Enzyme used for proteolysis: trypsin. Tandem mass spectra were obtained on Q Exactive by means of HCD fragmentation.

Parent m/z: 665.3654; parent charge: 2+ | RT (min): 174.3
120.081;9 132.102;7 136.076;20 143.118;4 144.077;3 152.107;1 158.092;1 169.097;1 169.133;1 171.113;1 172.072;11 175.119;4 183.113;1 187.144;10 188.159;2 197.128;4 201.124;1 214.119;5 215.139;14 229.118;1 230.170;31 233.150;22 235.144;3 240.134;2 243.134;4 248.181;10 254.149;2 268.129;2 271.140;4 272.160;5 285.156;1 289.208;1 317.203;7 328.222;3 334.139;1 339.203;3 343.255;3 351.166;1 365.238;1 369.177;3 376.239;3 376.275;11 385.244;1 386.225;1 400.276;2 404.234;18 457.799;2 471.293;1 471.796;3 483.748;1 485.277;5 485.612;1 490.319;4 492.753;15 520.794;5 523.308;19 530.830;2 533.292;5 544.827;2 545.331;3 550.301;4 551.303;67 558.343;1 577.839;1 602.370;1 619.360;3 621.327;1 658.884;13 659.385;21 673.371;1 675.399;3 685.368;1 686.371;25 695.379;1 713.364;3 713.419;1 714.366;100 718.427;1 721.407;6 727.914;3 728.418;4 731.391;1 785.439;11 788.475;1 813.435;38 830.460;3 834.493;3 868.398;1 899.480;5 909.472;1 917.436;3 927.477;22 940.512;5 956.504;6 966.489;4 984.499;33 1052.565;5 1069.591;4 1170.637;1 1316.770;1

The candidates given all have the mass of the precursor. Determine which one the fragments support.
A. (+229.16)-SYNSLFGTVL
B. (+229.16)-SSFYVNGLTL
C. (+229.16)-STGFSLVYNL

The peptide is (+229.16)-SSFYVNGLTL (B). In terms of matched b and y ions, the counts are 2 for A, 9 for B and 2 for C.

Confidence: confident, 99%
Ions assigned: 120.081 F immonium, 132.102 y1, 136.076 Y immonium, 143.118 internal GL-CO, 144.077 internal NG-CO, 171.113 internal GL, 172.072 internal NG, 214.119 internal VN, 215.139 y2-H2O, 230.170 whole tag, 233.150 y2, 254.149 internal GLT-H2O, 271.140 internal VNG, 272.160 internal GLT, 285.156 internal NGL, 289.208 a1, 317.203 b1, 328.222 y3-H2O, 376.239 a2, 385.244 y4-H2O, 386.225 b2-H2O, 404.234 b2, 523.308 a3, 533.292 b3-H2O, 551.303 b3, 686.371 a4, 714.366 b4, 785.439 a5, 813.435 b5, 899.480 a6, 909.472 b6-H2O, 927.477 b6, 956.504 a7, 966.489 b7-H2O, 984.499 b7